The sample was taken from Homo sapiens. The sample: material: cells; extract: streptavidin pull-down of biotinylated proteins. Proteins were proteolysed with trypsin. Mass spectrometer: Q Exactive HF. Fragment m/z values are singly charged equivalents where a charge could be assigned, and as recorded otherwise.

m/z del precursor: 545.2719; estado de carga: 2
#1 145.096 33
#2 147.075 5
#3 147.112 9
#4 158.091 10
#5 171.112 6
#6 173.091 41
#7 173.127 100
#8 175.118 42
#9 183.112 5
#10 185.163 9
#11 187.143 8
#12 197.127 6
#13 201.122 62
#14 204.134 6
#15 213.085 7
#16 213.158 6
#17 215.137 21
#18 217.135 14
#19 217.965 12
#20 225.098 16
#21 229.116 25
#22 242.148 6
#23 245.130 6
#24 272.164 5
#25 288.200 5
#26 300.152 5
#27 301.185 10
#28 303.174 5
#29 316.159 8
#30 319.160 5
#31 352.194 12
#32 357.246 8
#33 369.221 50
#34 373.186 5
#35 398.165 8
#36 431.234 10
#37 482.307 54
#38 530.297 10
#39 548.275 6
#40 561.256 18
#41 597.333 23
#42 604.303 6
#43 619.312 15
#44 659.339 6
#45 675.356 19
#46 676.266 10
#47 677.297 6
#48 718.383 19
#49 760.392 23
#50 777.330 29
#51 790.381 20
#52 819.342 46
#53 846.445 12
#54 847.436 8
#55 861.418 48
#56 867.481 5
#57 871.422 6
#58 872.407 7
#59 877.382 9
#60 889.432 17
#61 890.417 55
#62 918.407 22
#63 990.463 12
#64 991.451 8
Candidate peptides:
1. VEADMIQQR [confident]
Modifications: none | Mass error: +0.7 ppm | Cleavages seen: 7 of 8 | Species: Homo sapiens | Neutral mass: 1088.529 Da | Order taken from the database: M5-I6
Annotated peaks:
#1 145.096 33 [unassigned]
#2 147.075 5 [unassigned]
#3 147.112 9 [unassigned]
#4 158.091 10 [y1-NH3]
#5 171.112 6 [unassigned]
#6 173.091 41 [unassigned]
#7 173.127 100 [unassigned]
#8 175.118 42 [y1]
#9 183.112 5 [unassigned]
#10 185.163 9 [unassigned]
#11 187.143 8 [unassigned]
#12 197.127 6 [unassigned]
#13 201.122 62 [a2]
#14 204.134 6 [unassigned]
#15 213.085 7 [unassigned]
#16 213.158 6 [unassigned]
#17 215.137 21 [unassigned]
#18 217.135 14 [unassigned]
#19 217.965 12 [unassigned]
#20 225.098 16 [unassigned]
#21 229.116 25 [b2]
#22 242.148 6 [unassigned]
#23 245.130 6 [unassigned]
#24 272.164 5 [unassigned]
#25 288.200 5 [unassigned]
#26 300.152 5 [b3]
#27 301.185 10 [unassigned]
#28 303.174 5 [y2]
#29 316.159 8 [unassigned]
#30 319.160 5 [unassigned]
#31 352.194 12 [unassigned]
#32 357.246 8 [unassigned]
#33 369.221 50 [unassigned]
#34 373.186 5 [int(MIQ)]
#35 398.165 8 [unassigned]
#36 431.234 10 [y3]
#37 482.307 54 [unassigned]
#38 530.297 10 [unassigned]
#39 548.275 6 [unassigned]
#40 561.256 18 [unassigned]
#41 597.333 23 [unassigned]
#42 604.303 6 [unassigned]
#43 619.312 15 [unassigned]
#44 659.339 6 [unassigned]
#45 675.356 19 [y5]
#46 676.266 10 [unassigned]
#47 677.297 6 [unassigned]
#48 718.383 19 [unassigned]
#49 760.392 23 [unassigned]
#50 777.330 29 [unassigned]
#51 790.381 20 [y6]
#52 819.342 46 [unassigned]
#53 846.445 12 [unassigned]
#54 847.436 8 [unassigned]
#55 861.418 48 [y7]
#56 867.481 5 [unassigned]
#57 871.422 6 [unassigned]
#58 872.407 7 [unassigned]
#59 877.382 9 [unassigned]
#60 889.432 17 [unassigned]
#61 890.417 55 [unassigned]
#62 918.407 22 [unassigned]
#63 990.463 12 [y8]
#64 991.451 8 [unassigned]